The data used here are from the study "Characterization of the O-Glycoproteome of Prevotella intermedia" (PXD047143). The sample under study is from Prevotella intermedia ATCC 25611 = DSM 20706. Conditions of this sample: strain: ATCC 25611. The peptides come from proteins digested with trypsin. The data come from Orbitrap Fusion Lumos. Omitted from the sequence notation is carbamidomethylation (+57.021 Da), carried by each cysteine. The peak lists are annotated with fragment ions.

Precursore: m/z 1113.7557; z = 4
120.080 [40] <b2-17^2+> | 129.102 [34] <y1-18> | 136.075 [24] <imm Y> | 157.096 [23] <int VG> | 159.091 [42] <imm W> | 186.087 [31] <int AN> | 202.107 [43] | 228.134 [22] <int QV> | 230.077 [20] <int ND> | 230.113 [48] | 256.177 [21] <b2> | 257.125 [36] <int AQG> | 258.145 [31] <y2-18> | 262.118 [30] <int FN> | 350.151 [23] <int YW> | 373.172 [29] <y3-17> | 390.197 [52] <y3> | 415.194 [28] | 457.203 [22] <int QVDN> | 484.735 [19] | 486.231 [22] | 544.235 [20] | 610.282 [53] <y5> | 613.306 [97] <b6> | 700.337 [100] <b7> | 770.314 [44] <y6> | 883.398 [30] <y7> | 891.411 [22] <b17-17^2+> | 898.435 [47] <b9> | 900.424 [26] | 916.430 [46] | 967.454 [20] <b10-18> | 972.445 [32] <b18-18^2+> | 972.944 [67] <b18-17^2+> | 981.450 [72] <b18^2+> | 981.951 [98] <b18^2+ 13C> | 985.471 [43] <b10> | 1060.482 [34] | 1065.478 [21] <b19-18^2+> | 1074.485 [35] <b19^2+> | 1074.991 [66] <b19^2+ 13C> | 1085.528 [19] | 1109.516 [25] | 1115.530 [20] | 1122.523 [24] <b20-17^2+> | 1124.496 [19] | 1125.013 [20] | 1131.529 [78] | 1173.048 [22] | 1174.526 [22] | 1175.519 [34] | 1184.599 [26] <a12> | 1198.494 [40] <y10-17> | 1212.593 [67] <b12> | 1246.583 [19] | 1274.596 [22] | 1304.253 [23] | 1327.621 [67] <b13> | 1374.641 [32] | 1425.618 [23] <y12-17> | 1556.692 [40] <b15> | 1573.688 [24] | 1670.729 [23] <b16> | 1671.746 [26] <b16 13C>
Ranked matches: {"RVGANDSPTSQVDNDNKYWIAQGQAM[+15.9949]FNLSNMLCGYNEK": "more likely than not, 70%", "RVGANDSPTSQVDNDNKYWIAQGQAMFNLSNM[+15.9949]LCGYNEK": "less likely, 20%"}
Precursor neutral mass: 4450.994 Da